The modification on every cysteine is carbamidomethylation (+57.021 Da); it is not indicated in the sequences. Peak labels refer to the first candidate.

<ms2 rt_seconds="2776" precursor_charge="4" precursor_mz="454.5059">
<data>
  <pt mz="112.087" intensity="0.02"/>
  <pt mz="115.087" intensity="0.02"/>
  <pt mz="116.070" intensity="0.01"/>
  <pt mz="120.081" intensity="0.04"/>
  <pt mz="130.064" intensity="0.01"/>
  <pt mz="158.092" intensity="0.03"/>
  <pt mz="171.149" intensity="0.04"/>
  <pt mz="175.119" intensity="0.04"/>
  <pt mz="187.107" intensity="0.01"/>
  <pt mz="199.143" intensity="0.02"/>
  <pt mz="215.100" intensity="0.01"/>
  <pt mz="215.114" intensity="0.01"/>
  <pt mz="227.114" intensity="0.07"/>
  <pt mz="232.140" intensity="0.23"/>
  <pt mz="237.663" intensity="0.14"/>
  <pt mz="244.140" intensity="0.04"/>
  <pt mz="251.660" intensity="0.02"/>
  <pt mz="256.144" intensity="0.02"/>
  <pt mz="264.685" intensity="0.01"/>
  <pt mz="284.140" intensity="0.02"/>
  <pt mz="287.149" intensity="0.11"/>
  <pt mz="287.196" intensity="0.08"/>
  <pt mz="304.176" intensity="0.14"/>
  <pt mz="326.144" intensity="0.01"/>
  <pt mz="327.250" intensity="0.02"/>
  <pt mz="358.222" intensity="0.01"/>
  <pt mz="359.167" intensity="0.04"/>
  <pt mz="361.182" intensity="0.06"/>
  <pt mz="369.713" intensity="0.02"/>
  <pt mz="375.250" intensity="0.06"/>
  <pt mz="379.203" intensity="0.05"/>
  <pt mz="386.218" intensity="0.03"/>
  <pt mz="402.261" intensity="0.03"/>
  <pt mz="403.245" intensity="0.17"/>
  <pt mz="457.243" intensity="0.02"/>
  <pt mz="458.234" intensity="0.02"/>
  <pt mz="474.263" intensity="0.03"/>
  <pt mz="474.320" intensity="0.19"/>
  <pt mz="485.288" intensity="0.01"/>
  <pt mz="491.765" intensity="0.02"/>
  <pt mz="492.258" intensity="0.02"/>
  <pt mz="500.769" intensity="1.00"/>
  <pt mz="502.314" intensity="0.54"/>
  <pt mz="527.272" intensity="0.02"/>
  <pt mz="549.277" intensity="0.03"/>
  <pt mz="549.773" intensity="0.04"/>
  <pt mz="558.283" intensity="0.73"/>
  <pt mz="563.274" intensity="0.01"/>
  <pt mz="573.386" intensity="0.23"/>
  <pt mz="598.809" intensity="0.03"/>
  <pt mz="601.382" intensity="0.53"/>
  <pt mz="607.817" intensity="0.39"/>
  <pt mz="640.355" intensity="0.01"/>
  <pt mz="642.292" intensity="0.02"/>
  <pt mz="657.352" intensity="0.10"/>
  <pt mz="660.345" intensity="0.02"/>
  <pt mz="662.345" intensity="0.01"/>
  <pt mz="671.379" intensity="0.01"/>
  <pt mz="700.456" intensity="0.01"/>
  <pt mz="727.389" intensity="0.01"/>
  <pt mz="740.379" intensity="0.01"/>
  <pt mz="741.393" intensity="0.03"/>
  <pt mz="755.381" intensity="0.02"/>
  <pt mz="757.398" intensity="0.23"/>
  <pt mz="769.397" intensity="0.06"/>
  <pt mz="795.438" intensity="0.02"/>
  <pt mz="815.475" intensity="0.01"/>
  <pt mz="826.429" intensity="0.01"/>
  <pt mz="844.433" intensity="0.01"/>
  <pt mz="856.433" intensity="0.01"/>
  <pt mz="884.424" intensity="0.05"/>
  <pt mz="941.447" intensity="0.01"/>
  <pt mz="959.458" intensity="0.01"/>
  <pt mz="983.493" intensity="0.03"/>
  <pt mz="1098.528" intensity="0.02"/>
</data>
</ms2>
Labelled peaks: y1 175.119; y2 232.140; y3 361.182; y4 474.263; y5 660.345; y6 757.398; y6++ 379.203; y8++ 500.769; y9++ 558.283; y10++ 607.817; y11++ 657.352; b2 304.176; b3 403.245; b4 502.314; b4++ 251.660; b5 601.382; b6 700.456; b7 815.475; b11++ 671.379; y1-NH3 158.092; y2-NH3 215.114; y4-NH3 457.243; y6-NH3 740.379; y8-H2O++ 491.765; y8-NH3++ 492.258; y9-NH3 1098.528; y9-H2O++ 549.277; y9-NH3++ 549.773; y10-H2O++ 598.809; b2-NH3 287.149; b3-NH3 386.218; b4-NH3 485.288; a3 375.250; a4 474.320; a5 573.386; int(VV-CO) 171.149; int(VD-CO) 187.107; int(VV) 199.143; int(VD) 215.100; int(SR) 244.140; int(PW-CO) 256.144; int(PW) 284.140; int(DSR) 359.167; int(VDSR) 458.234; int(SRPW) 527.272; imm(R-NH3) 112.087; imm(F) 120.081
Interpretation: FRVVVVDSRPWLEGR
Confidence in the match: 99%
Not ruled out: none found
Modifications: none
Calculated mass: 1813.9951 Da
Matched intensity: 88%
Bond coverage: 12 of 14

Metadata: Sampled organism(s): Homo sapiens. The protein sample was treated with trypsin for digestion. The spectra were recorded with HCD fragmentation.